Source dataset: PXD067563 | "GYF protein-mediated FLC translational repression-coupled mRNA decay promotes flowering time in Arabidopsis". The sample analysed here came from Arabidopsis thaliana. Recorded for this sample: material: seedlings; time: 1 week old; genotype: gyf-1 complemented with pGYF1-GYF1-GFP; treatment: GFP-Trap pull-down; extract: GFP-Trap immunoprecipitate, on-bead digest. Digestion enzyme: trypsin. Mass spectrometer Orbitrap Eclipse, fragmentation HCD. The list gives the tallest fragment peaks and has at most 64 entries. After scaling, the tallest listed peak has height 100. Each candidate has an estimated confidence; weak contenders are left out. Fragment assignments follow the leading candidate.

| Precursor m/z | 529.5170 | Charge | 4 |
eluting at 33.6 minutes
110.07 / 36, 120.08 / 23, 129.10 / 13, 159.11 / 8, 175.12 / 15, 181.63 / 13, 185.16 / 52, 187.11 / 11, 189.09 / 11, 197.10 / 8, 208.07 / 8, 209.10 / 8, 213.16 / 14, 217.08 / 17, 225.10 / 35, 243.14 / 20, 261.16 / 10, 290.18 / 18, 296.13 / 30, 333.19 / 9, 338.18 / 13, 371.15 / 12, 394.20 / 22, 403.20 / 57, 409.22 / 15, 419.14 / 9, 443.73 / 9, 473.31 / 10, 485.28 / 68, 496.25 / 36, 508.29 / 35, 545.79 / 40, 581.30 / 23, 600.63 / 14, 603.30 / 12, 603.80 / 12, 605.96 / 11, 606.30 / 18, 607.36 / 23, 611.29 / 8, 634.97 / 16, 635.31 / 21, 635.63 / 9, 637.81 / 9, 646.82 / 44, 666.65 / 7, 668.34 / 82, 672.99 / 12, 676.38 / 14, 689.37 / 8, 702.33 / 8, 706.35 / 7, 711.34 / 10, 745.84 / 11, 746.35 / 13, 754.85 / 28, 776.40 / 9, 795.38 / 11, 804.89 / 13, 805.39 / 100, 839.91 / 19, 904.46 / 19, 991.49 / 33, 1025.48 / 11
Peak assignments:
mz,ion
175.12,y1
333.19,y3
581.30,y5
668.34,y6
805.39,y7
403.20,y7++
904.46,y8
991.49,y9
496.25,y9++
545.79,y10++
603.30,y11++
646.82,y12++
711.34,y13++
754.85,y14++
839.91,y16++
605.96,y17+++
634.97,y18+++
213.16,b2
508.29,b5
607.36,b6
1025.48,b10
606.30,b12++
394.20,y7-H2O++
443.73,y8-H2O++
637.81,y12-H2O++
702.33,y13-H2O++
745.84,y14-H2O++
795.38,y15-H2O++
676.38,b7-H2O
185.16,a2
159.11,int VS-CO
187.11,int VS
189.09,int ST
197.10,int SH-CO
209.10,int HA
217.08,int SE
225.10,int SH
296.13,int SHA
338.18,int LSH
409.22,int LSHA
419.14,int SESD
110.07,Imm-H
120.08,Imm-F
603.80,y11++ isotope
635.31,y18+++ isotope
746.35,y14-H2O++ isotope
Ranked matches:
1. VLSHAVSESDVSVHSTFASR (confident)
Calculated mass: 2114.0392 Da
Precursor error: -0.2 ppm
Explained intensity: 80%
Cleavages seen: 16 of 19
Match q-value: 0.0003
Order not shown by the fragments: V1-L2, T16-F17, A18-S19